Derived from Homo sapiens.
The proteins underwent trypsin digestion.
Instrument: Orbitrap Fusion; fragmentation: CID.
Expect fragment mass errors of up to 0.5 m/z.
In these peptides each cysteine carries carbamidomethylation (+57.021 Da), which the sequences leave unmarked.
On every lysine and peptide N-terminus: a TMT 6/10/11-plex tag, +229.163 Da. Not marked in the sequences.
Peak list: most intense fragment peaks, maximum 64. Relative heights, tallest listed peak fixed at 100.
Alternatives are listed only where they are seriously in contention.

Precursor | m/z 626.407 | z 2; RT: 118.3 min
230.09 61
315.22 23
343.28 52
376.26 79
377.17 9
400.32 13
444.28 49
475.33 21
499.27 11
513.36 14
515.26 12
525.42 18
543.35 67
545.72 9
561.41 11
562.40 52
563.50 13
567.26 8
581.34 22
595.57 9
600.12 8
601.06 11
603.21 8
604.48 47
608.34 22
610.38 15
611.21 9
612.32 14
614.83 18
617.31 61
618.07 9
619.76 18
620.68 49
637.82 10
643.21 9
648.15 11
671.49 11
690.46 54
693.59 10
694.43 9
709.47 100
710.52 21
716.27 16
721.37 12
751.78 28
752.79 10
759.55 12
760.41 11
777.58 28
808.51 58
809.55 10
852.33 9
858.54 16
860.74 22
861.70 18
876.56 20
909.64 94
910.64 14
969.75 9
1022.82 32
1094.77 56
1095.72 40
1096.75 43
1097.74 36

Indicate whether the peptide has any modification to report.
None.

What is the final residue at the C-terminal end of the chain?
K, lysine.

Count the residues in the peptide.
The peptide is 7 residues long.

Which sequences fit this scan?
LTVFSVK
Probability: 0.99

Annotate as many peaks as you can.
* 709.47 = y4
* 909.64 = y6
* 376.26 = y1
* 543.35 = b3
* 617.31 = p-H2O²⁺
* 808.51 = y5
* 690.46 = b4
* 562.40 = y3
* 343.28 = b1
* 444.28 = b2
* 777.58 = b5
* 315.22 = a1
* 475.33 = y2
* 710.52 = y4 isotope
* 876.56 = b6
* 525.42 = b3-H2O
* 858.54 = b6-H2O
* 910.64 = y6 isotope
* 563.50 = y3 isotope
* 759.55 = b5-H2O
* 809.55 = y5 isotope
* 377.17 = y1 isotope